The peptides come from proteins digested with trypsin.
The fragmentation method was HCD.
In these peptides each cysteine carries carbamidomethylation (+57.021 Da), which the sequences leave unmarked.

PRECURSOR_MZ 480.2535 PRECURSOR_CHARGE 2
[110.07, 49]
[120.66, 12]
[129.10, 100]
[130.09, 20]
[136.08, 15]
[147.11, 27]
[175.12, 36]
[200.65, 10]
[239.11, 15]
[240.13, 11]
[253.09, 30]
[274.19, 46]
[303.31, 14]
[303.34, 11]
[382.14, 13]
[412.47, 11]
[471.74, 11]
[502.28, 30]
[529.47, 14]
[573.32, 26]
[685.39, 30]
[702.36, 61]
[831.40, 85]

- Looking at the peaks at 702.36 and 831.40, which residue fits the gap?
  The match is glutamate (E): gap 129.04, residue mass 129.04.

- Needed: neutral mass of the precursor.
  Multiplying (m/z − 1.00728) by 2 gives a neutral mass of 958.492 Da.

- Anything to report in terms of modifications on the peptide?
  Negative.

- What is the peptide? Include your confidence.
  KEEAPMVR
Chance of being right: 99%
Also possible: none in contention

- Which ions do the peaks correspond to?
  {"175.12": "y1", "240.13": "b2-H2O", "274.19": "y2", "471.74": "parent-NH3(2+)", "502.28": "y4", "573.32": "y5", "702.36": "y6", "831.40": "y7"}

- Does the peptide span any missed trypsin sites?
  Yes; the enzyme missed 1, after K1.

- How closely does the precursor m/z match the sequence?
  The m/z calculates to 480.2526, so the error is +1.9 ppm.

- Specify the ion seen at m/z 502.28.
  Ion: y4. m/z: 502.28. Corresponds to the last 4 residues (PMVR), charge 1+.